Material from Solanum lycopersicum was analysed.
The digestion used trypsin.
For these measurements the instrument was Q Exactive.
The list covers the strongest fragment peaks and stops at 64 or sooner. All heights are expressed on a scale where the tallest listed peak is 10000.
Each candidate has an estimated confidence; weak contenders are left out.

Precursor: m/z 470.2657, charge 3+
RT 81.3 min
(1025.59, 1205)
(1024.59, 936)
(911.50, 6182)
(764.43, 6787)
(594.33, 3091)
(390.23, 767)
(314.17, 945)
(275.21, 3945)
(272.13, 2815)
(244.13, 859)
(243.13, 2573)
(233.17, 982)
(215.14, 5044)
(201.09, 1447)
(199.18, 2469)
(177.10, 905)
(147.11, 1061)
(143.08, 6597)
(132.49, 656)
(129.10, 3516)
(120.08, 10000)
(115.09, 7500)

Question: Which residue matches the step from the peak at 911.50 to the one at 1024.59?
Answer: Taking the difference yields 113.09, in agreement with leucine or isoleucine (L/I), residue mass 113.08.

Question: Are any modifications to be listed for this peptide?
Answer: None to report.

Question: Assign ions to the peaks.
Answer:
115.09  a2
120.08  imm(F)
129.10  y1-H2O
143.08  b2
147.11  y1
201.09  internal-AE
215.14  internal-EI-CO
243.13  internal-EI
244.13  a3
272.13  b3
275.21  y2
314.17  internal-AEI
390.23  y3
594.33  y5
764.43  y7
911.50  y8
1024.59  y9
1025.59  y9 isotope

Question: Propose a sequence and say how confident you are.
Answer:
1) AAEILFGLGFDKK - 99%

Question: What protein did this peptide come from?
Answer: ABC transporter domain-containing protein (ABCF6, A0A3Q7IZJ7), residues 198 to 210.

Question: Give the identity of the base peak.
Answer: m/z 120.08 is due to imm(F), that is, the immonium ion of phenylalanine.

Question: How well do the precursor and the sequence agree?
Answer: m/z (calc) = 470.2660; error = -0.7 ppm.